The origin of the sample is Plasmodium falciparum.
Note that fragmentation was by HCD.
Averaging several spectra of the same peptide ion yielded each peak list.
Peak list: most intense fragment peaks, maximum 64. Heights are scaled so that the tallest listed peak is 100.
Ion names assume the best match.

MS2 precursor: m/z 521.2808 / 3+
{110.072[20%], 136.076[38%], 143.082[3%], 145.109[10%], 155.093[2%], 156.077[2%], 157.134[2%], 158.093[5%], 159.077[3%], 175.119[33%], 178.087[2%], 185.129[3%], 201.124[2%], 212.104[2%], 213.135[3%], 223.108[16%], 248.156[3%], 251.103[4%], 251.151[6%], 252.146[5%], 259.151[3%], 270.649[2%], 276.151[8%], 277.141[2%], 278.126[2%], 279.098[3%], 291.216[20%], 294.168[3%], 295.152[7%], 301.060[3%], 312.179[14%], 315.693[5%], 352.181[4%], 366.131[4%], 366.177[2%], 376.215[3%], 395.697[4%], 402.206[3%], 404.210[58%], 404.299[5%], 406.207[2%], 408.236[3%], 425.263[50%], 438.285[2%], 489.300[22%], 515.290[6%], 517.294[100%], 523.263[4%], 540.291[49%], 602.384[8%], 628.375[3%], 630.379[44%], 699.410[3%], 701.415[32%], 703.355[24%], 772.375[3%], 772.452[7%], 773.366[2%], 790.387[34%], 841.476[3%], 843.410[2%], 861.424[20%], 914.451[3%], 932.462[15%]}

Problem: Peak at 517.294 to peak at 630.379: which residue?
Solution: For a gap of 113.085, the match is leucine or isoleucine (L/I), with residue mass 113.084.

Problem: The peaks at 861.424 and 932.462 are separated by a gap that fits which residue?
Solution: The distance between the peaks is 71.038, which fits the residue mass of alanine (A), 71.037.

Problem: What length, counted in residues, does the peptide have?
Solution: A total of 12 residues.

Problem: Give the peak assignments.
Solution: y1 175.119, y2 312.179, y3 425.263, y3(2+) 213.135, y4 540.291, y4(2+) 270.649, y5 703.355, y5(2+) 352.181, y6 790.387, y6(2+) 395.697, y7 861.424, y8 932.462, b1 276.151, b2 404.210, b3 517.294, b4 630.379, b5 701.415, b6 772.452, y1-17 158.093, y2-18 294.168, y2-17 295.152, y3-17 408.236, y6-18 772.375, y6-17 773.366, y7-18 843.410, y8-18 914.451, b7-18 841.476, a1 248.156, a2 376.215, a3 489.300, a4 602.384, internal-AA 143.082, internal-LA-28 157.134, internal-AS 159.077, internal-LA 185.129, internal-SY-28 223.108, internal-SY 251.103, internal-LH 251.151, internal-YD 279.098, internal-SYD 366.131, internal-DLH 366.177, imm(H) 110.072, imm(Y) 136.076, tag ion 145.109

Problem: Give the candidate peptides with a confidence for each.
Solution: [iTRAQ4plex]-MQLLAASYDLHR
Confidence: 99%